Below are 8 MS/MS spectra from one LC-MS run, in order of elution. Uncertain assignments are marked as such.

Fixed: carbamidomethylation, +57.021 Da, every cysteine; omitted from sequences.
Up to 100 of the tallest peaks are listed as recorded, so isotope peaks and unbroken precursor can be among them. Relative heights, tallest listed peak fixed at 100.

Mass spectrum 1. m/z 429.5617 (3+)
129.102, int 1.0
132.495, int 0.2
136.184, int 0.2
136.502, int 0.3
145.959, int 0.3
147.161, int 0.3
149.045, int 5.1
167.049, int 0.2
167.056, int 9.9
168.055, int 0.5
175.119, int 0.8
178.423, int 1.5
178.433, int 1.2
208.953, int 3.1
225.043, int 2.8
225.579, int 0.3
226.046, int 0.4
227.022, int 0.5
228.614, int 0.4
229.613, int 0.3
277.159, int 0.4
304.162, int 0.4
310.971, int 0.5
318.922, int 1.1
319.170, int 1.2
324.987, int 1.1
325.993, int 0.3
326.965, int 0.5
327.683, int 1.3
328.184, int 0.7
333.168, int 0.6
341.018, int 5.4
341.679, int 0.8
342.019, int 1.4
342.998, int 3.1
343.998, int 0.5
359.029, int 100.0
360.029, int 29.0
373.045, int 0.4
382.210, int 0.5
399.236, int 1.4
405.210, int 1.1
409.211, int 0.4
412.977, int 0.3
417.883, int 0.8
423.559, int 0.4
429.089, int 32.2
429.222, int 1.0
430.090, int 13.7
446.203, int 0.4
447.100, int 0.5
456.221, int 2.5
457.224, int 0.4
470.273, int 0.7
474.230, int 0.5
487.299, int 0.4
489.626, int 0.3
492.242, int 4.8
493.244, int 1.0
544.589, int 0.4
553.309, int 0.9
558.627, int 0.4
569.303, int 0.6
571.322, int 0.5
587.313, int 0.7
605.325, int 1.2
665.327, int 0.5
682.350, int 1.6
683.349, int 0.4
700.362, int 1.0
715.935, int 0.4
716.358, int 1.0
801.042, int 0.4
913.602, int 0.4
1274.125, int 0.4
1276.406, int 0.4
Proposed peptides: {"KGNVAT(-18.01)EISTER": "25%", "KGNVATE(-18.01)ISTER": "15%"}
Same sequence; the site is what is uncertain.
Fragment assignments under the best match: 175.119 y1 | 304.162 y2 | 405.210 y3 | 492.242 y4 | 605.325 y5 | 409.211 y7^2+ | 399.236 b4 | 470.273 b5 | 553.309 b6 | 277.159 b6^2+ | 682.350 b7 | 341.679 b7^2+ | 474.230 y4-18 | 587.313 y5-18 | 716.358 y6-18 | 382.210 b4-17 | 665.327 b7-17 | 333.168 b7-17^2+ | 423.559 parent-18^3+ | 493.244 y4 iso1 | 683.349 b7 iso1

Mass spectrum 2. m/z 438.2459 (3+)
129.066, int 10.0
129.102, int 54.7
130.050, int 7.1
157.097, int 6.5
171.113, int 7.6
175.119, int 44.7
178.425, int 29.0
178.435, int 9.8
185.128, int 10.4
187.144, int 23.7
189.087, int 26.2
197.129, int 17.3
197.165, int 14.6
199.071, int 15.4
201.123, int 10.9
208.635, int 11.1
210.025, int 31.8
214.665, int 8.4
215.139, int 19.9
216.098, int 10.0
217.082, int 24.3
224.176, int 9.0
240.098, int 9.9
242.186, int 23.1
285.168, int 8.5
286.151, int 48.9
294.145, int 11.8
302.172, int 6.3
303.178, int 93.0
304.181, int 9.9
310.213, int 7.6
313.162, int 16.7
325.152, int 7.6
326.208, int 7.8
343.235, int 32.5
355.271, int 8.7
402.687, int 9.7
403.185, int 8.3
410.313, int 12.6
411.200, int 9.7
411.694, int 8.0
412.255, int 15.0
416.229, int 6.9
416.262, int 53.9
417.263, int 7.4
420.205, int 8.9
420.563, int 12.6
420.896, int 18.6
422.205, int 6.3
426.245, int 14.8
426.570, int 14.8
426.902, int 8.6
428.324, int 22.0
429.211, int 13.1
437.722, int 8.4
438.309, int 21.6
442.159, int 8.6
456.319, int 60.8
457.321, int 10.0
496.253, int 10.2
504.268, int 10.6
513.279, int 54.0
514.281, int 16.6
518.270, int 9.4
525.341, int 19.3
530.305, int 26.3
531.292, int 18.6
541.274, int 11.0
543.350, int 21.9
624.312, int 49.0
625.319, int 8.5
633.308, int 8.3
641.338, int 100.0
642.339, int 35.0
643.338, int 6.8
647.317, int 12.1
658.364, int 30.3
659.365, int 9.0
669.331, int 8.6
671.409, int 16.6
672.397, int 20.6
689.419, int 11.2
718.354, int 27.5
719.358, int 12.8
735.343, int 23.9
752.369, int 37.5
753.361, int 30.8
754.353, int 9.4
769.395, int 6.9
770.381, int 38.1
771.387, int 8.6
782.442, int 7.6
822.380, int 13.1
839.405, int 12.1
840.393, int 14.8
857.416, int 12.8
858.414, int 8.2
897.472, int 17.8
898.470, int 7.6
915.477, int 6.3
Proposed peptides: {"KLTISEQN(-17.03)IQR": "70%"}
Fragment assignments: 175.119 y1 | 303.178 y2 | 416.262 y3 | 208.635 y3^2+ | 513.279 y4 | 641.338 y5 | 770.381 y6 | 857.416 y7 | 429.211 y7^2+ | 242.186 b2 | 343.235 b3 | 456.319 b4 | 543.350 b5 | 672.397 b6 | 897.472 b8 | 285.168 y2-18 | 286.151 y2-17 | 496.253 y4-17 | 624.312 y5-17 | 752.369 y6-18 | 753.361 y6-17 | 839.405 y7-18 | 840.393 y7-17 | 420.205 y7-18^2+ | 224.176 b2-18 | 326.208 b3-17 | 525.341 b5-18 | 782.442 b7-18 | 428.324 a4 | 187.144 internal LT-28 | 189.087 internal SE-28 | 197.129 internal LT-18 | 199.071 internal SE-18 | 201.123 internal IS | 215.139 internal LT | 217.082 internal SE | 302.172 internal TIS | 442.159 internal SEQN(-17.03) | 304.181 y2 iso1 | 417.263 y3 iso1 | 457.321 b4 iso1 | 514.281 y4 iso1 | 625.319 y5-17 iso1 | 642.339 y5 iso1 | 643.338 y5 iso2 | 771.387 y6 iso1 | 858.414 y7 iso1 | 898.470 b8 iso1

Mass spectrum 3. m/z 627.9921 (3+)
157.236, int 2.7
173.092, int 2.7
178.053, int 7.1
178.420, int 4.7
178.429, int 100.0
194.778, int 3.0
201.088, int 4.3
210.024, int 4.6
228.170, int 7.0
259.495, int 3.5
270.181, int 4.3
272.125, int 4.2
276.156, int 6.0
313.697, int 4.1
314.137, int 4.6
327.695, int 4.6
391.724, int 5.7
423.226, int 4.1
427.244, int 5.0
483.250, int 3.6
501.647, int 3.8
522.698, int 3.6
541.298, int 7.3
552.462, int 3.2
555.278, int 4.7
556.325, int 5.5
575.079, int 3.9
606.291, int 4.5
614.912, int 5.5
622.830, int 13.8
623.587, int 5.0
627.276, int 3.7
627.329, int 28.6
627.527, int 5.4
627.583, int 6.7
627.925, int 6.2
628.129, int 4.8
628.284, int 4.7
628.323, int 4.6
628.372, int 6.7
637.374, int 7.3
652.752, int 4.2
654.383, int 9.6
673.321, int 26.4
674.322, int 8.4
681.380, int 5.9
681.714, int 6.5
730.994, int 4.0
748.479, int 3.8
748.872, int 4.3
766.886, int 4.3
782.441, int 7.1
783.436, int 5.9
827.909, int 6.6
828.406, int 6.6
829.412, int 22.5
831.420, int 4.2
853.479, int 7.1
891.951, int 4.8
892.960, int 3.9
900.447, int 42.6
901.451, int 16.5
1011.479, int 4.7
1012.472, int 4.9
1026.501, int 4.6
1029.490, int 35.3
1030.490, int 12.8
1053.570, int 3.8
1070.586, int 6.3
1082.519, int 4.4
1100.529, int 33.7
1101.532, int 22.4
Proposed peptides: {"VKSPELQAEAK(+27.99)SYFEK": "90%"}
Backbone bonds with an ion: 11 of 15
From protein: Apolipoprotein A-II (APOA2, P02652)
Fragment assignments: 276.156 y2 | 423.226 y3 | 673.321 y5 | 829.412 y6 | 900.447 y7 | 1029.490 y8 | 1100.529 y9 | 827.909 y14^2+ | 891.951 y15^2+ | 228.170 b2 | 541.298 b5 | 654.383 b6 | 327.695 b6^2+ | 782.441 b7 | 391.724 b7^2+ | 853.479 b8 | 427.244 b8^2+ | 1011.479 y8-18 | 1012.472 y8-17 | 1082.519 y9-18 | 483.250 b9-17^2+ | 173.092 internal AE-28 | 201.088 internal AE | 272.125 internal AEA | 314.137 internal SPE | 674.322 y5 iso1 | 828.406 y14^2+ iso1 | 901.451 y7 iso1 | 1030.490 y8 iso1 | 1101.532 y9 iso1

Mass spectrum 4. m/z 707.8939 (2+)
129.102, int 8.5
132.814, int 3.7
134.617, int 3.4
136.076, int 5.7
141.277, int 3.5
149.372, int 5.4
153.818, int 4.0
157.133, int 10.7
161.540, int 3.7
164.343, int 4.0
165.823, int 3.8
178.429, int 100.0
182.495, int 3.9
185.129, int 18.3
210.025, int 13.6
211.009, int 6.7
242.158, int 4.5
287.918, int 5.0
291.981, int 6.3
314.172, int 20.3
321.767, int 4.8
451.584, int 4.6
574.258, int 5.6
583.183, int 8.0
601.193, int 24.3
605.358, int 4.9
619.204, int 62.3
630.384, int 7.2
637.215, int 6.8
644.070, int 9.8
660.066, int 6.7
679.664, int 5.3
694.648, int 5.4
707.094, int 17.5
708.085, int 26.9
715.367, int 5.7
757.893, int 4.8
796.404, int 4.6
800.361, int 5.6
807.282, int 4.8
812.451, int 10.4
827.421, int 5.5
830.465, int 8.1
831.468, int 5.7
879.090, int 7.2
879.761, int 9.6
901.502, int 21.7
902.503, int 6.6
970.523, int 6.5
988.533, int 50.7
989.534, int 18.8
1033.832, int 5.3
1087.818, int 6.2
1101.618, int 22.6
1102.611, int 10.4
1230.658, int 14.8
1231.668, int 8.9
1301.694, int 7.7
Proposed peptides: {"IAELSAT(+27.99)AQEIIK": "85%"}
Backbone bonds with an ion: 7 of 12
From protein: Apolipoprotein B-100 (APOB, P04114)
Fragment assignments: 630.384 y5 | 830.465 y7 | 901.502 y8 | 988.533 y9 | 1101.618 y10 | 1230.658 y11 | 1301.694 y12 | 185.129 b2 | 314.172 b3 | 129.102 y1-18 | 812.451 y7-18 | 970.523 y9-18 | 157.133 a2 | 831.468 y7 iso1 | 902.503 y8 iso1 | 989.534 y9 iso1 | 1102.611 y10 iso1 | 1231.668 y11 iso1

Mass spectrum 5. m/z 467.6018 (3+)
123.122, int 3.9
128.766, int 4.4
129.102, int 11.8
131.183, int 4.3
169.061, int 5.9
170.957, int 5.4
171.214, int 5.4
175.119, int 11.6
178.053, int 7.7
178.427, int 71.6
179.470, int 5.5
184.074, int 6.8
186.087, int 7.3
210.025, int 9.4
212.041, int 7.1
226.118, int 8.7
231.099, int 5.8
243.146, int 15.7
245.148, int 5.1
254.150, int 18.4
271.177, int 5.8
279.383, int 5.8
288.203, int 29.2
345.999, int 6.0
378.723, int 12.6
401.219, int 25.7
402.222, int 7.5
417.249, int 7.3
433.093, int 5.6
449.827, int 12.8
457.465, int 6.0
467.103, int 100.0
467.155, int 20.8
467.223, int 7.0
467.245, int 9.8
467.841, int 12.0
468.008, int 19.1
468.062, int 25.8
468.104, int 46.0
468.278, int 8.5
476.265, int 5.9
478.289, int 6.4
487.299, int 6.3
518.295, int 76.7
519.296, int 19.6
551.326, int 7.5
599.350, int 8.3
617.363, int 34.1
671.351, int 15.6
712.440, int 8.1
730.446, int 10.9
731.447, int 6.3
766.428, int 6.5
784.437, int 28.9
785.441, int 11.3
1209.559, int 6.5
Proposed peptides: {"ANLFN(-17.03)KLVTELR": "70%"}
Fragment assignments: 175.119 y1 | 288.203 y2 | 417.249 y3 | 518.295 y4 | 617.363 y5 | 730.446 y6 | 186.087 b2 | 671.351 b6 | 784.437 b7 | 599.350 y5-18 | 712.440 y6-18 | 169.061 b2-17 | 766.428 b7-18 | 271.177 a3 | 226.118 internal N(-17.03)K | 231.099 internal TE | 519.296 y4 iso1 | 731.447 y6 iso1 | 785.441 b7 iso1

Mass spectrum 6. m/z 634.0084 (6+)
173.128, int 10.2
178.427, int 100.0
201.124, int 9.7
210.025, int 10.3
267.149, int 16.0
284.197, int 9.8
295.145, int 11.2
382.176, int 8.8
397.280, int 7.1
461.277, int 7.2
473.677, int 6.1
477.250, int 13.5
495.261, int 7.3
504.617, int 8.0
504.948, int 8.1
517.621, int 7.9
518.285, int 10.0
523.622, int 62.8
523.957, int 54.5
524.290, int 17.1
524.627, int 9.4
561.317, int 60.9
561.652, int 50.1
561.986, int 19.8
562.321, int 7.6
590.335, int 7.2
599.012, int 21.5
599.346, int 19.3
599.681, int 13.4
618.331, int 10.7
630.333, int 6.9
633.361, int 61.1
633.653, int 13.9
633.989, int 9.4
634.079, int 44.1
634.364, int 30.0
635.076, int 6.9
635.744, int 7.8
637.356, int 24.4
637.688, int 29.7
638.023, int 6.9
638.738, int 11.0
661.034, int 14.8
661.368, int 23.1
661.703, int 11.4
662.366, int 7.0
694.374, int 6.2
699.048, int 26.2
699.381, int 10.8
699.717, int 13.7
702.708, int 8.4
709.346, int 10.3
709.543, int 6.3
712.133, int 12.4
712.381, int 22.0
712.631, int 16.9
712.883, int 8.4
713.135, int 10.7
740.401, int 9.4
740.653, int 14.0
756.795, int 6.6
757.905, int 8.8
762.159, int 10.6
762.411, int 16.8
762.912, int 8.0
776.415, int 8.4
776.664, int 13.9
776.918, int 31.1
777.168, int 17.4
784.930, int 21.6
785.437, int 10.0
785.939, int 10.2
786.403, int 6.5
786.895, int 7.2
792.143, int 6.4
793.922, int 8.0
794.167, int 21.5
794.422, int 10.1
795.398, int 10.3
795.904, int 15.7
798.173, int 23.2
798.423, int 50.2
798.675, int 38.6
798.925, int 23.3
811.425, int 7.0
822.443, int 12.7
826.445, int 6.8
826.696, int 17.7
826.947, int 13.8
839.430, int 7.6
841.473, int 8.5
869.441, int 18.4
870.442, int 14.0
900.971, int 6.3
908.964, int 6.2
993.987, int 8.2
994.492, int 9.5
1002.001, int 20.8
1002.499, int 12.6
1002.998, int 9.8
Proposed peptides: {"FFSLLSGSLNSHGLELNADILGTDKINSGAHKATLR isolated at M+2": "90%"}
Backbone bonds with an ion: 12 of 35
From protein: Apolipoprotein B-100 (APOB, P04114)
Fragment assignments: 504.617 y14^3+ | 784.930 y15^2+ | 523.622 y15^3+ | 841.473 y16^2+ | 561.317 y16^3+ | 599.012 y17^3+ | 637.356 y18^3+ | 661.034 y19^3+ | 699.048 y20^3+ | 295.145 b2 | 382.176 b3 | 495.261 b4 | 839.430 b8 | 795.398 b15^2+ | 908.964 b17^2+ | 1002.001 b19^2+ | 776.415 y15-17^2+ | 477.250 b4-18 | 590.335 b5-18 | 786.403 b15-18^2+ | 786.895 b15-17^2+ | 267.149 a2 | 284.197 internal ILG | 461.277 internal FSLL | 504.948 y14^3+ iso1 | 523.957 y15^3+ iso1 | 524.290 y15^3+ iso2 | 524.627 y15^3+ iso3 | 561.652 y16^3+ iso1 | 561.986 y16^3+ iso2 | 562.321 y16^3+ iso3 | 599.346 y17^3+ iso1 | 599.681 y17^3+ iso2 | 637.688 y18^3+ iso1 | 638.023 y18^3+ iso2 | 661.368 y19^3+ iso1 | 661.703 y19^3+ iso2 | 699.381 y20^3+ iso1 | 699.717 y20^3+ iso2 | 776.918 y15-17^2+ iso1 | 785.437 y15^2+ iso1 | 785.939 y15^2+ iso2 | 795.904 b15^2+ iso1 | 1002.499 b19^2+ iso1 | 1002.998 b19^2+ iso2

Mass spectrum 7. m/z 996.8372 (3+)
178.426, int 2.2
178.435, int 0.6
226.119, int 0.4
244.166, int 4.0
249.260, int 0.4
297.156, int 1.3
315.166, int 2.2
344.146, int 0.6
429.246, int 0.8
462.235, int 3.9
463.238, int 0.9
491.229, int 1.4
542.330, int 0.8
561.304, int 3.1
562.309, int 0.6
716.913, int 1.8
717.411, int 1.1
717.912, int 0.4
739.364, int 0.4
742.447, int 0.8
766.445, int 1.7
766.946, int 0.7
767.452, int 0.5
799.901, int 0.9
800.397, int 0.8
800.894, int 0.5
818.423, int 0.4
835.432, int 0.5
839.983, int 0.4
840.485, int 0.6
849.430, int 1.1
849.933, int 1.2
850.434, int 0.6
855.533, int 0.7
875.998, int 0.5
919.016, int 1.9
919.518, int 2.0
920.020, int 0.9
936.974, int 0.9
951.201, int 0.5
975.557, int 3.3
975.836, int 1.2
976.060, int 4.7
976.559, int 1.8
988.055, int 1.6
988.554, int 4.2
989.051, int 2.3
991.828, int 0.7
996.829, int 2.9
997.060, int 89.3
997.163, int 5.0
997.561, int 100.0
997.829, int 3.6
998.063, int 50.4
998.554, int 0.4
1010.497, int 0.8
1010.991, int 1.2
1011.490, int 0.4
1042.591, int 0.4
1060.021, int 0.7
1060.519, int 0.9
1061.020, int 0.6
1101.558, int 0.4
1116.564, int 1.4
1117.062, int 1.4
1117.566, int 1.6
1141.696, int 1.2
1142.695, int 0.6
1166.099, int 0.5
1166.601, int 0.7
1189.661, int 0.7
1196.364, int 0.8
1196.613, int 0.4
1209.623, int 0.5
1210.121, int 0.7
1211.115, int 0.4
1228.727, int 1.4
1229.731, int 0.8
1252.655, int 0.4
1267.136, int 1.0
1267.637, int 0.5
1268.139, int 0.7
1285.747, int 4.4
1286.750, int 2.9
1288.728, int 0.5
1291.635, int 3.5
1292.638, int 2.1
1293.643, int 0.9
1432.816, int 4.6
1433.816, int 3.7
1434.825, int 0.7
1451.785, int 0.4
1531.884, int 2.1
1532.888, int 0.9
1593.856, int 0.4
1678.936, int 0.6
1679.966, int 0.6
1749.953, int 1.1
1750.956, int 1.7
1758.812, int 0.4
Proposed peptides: {"LN(+0.98)DLNSVLVM(+15.99)PTFHVPFTDLQVPSCK": "80%", "LNDLN(+0.98)SVLVM(+15.99)PTFHVPFTDLQVPSCK": "5%"}
Same sequence; the site is what is uncertain.
From protein: Apolipoprotein B-100 (APOB, P04114)
Fragment assignments under the best match: 491.229 y4 | 1291.635 y11 | 936.974 y16^2+ | 1010.497 y17^2+ | 1060.021 y18^2+ | 1166.099 y20^2+ | 1209.623 y21^2+ | 344.146 b3 | 1116.564 b10 | 799.901 b14^2+ | 849.430 b15^2+ | 739.364 b7-18 | 996.829 parent^3+ | 800.397 b14^2+ iso1 | 800.894 b14^2+ iso2 | 849.933 b15^2+ iso1 | 850.434 b15^2+ iso2 | 997.163 parent^3+ iso1 | 1010.991 y17^2+ iso1 | 1011.490 y17^2+ iso2 | 1060.519 y18^2+ iso1 | 1061.020 y18^2+ iso2 | 1117.566 b10 iso1 | 1166.601 y20^2+ iso1 | 1210.121 y21^2+ iso1 | 1292.638 y11 iso1 | 1293.643 y11 iso2

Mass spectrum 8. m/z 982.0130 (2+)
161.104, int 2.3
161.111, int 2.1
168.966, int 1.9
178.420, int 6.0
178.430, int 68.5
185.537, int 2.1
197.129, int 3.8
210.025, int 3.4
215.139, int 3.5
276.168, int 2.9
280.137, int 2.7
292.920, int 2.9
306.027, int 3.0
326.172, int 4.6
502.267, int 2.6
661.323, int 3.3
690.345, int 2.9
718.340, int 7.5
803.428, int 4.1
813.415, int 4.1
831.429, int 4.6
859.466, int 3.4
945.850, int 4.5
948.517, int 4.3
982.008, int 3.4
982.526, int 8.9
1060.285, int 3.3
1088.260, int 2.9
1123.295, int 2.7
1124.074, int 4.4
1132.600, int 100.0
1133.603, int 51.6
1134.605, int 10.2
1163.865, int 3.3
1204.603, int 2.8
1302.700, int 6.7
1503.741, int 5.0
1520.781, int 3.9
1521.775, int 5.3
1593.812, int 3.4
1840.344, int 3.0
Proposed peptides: {"ITEVW(+31.99)GIPSPIDTVFTR": "40%"}
Fragment assignments: 276.168 y2 | 948.517 y8 | 1132.600 y10 | 1302.700 y12 | 1520.781 y13 | 215.139 b2 | 661.323 b5 | 718.340 b6 | 831.429 b7 | 1503.741 y13-17 | 197.129 b2-18 | 326.172 b3-18 | 813.415 b7-18 | 690.345 a6 | 803.428 a7 | 982.008 parent^2+ | 1133.603 y10 iso1 | 1134.605 y10 iso2 | 1521.775 y13 iso1

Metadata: Organism of origin: Homo sapiens. Proteins were subjected to digestion with trypsin. Instrument: Orbitrap Fusion Lumos; fragmentation: HCD.